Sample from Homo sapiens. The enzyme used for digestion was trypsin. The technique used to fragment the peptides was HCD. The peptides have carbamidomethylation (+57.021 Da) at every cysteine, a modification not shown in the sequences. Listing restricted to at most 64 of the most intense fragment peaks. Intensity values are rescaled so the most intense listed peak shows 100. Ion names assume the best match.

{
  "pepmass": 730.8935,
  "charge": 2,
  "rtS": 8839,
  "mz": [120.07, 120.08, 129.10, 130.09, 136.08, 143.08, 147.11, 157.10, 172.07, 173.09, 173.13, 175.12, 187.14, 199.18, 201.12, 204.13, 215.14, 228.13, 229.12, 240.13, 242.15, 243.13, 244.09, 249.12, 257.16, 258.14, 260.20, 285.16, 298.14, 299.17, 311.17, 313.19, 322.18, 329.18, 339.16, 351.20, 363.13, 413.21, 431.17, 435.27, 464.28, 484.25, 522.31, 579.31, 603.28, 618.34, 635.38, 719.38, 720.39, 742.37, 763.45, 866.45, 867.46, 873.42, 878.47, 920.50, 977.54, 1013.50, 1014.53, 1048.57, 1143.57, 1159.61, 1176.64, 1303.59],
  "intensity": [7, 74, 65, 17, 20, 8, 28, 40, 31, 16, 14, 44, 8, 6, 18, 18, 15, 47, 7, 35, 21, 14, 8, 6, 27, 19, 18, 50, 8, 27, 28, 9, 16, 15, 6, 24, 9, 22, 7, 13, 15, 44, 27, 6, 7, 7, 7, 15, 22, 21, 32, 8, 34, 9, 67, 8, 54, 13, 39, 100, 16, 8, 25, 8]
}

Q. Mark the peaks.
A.
175.12,y1
322.18,y2
435.27,y3
522.31,y4
635.38,y5
763.45,y6
878.47,y7
977.54,y8
1048.57,y9
1176.64,y10
172.07,b2
285.16,b3
413.21,b4
484.25,b5
1159.61,y10-NH3
257.16,a3
173.13,internal-LS-CO
201.12,internal-LS
242.15,internal-LQ
244.09,internal-DQ
299.17,internal-QAV
311.17,internal-QLS-H2O
313.19,internal-ALQ
329.18,internal-QLS
120.08,imm. F

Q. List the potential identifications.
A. (carb)-GALQAVDQLSLFR [high, 99%]

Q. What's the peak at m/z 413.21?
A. m/z 413.21 corresponds to b4, i.e. the first 4 residues (GALQ), charge 1+.

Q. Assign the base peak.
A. The peak at m/z 1048.57 comes from y9, that is, the last 9 residues (AVDQLSLFR), charge 1+.

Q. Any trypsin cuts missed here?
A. No missed cleavages.